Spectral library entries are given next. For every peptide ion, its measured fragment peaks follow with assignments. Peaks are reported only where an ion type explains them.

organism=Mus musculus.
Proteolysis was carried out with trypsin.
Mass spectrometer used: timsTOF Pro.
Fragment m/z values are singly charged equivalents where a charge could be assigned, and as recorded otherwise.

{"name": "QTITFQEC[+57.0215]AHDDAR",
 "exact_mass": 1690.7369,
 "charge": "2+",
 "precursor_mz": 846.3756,
 "data": [[246.156, 178, "y2"], [427.218, 348, "b4-NH3"], [476.203, 243, "y4"], [613.280, 138, "y5"], [624.751, 252, "y10 2+"], [675.278, 197, "y11 2+"], [844.325, 360, "y7"], [973.387, 999, "y8"], [1084.401, 155, "y9-NH3"], [1101.438, 581, "y9"], [1349.546, 186, "y11"]]}
Assignment confidence: very strong

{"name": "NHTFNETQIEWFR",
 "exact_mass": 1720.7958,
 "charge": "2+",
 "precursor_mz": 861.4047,
 "data": [[322.184, 29, "y2"], [500.217, 35, "b4"], [637.307, 75, "y4"], [750.379, 20, "y5"], [844.363, 25, "b7"], [878.454, 34, "y6"], [979.502, 34, "y7"], [1222.575, 32, "y9"], [1369.652, 30, "y10"], [1470.717, 51, "y11"], [1721.796, 999, "p"]]}
Assignment confidence: very strong